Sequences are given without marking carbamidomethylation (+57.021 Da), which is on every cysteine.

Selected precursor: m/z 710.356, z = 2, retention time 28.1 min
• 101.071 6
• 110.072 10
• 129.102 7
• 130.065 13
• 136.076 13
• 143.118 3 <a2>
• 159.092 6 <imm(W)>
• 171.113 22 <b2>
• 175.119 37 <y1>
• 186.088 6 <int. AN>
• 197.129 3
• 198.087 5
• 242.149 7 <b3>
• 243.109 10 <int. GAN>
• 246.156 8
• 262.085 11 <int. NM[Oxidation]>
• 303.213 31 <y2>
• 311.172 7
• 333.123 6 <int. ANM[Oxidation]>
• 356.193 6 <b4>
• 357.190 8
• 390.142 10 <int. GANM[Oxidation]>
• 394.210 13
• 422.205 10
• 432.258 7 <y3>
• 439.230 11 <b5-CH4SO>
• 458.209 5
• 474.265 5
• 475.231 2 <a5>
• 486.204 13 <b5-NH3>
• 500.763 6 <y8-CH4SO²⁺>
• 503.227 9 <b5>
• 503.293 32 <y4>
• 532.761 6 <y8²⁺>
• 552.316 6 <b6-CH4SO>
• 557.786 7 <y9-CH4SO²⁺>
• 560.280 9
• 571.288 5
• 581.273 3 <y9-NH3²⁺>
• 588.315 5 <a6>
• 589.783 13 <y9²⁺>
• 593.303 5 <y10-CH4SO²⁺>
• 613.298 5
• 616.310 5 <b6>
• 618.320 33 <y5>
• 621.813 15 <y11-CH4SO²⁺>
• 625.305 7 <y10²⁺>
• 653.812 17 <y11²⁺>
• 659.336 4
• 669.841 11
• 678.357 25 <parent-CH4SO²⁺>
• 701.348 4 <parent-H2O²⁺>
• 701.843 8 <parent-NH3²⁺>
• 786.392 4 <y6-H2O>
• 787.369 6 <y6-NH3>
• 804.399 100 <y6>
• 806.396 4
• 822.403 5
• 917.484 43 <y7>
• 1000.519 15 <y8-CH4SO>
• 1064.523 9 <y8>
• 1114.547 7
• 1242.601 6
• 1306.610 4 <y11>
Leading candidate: IGANM[Oxidation]IWDAEKR
Est. probability: 99%
PTMs: oxidation on M5; Calculated mass: 1418.6976 Da; Bonds covered: 11 of 11; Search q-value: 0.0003

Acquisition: Digest: trypsin. Peptides were fragmented with HCD.